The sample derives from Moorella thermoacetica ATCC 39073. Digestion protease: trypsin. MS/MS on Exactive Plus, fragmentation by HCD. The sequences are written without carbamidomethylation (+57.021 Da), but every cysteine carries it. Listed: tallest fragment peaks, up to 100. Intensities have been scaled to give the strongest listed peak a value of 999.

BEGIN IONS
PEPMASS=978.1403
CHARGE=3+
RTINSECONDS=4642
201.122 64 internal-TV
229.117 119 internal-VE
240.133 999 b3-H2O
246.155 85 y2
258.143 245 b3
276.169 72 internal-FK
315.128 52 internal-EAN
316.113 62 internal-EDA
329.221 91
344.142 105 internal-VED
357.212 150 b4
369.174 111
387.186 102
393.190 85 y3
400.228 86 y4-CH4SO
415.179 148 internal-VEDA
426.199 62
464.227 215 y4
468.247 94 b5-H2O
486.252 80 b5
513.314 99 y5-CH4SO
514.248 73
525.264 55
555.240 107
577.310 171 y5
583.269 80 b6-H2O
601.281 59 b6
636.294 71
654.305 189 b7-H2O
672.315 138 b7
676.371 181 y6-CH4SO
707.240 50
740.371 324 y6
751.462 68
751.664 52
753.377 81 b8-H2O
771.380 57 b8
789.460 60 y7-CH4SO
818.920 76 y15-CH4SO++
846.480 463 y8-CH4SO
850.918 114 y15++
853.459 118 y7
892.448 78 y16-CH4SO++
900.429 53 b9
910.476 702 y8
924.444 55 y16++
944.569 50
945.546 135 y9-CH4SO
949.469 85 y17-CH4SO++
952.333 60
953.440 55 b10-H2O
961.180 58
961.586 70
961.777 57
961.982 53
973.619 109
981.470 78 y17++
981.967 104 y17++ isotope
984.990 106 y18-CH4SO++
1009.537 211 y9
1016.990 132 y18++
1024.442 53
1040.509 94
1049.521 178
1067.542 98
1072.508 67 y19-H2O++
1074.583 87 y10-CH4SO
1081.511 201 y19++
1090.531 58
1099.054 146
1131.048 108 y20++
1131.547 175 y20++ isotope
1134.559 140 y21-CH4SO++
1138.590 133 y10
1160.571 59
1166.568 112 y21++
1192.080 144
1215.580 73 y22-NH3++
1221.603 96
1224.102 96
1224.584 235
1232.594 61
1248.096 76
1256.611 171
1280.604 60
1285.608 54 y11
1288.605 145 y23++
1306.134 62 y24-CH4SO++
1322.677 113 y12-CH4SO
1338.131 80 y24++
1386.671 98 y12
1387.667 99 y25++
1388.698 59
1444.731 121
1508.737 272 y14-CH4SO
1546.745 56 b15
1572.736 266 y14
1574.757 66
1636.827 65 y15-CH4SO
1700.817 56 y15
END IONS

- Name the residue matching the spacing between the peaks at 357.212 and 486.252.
  The step is 129.040; glutamate (E) has residue mass 129.043 and matches it.

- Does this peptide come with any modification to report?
  Yes, this peptide carries oxidation on M17 and oxidation on M25.

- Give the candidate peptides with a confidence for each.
  GTVVEDAVEANFKGETM(ox)EVGLYLAM(ox)AR
How sure: 99%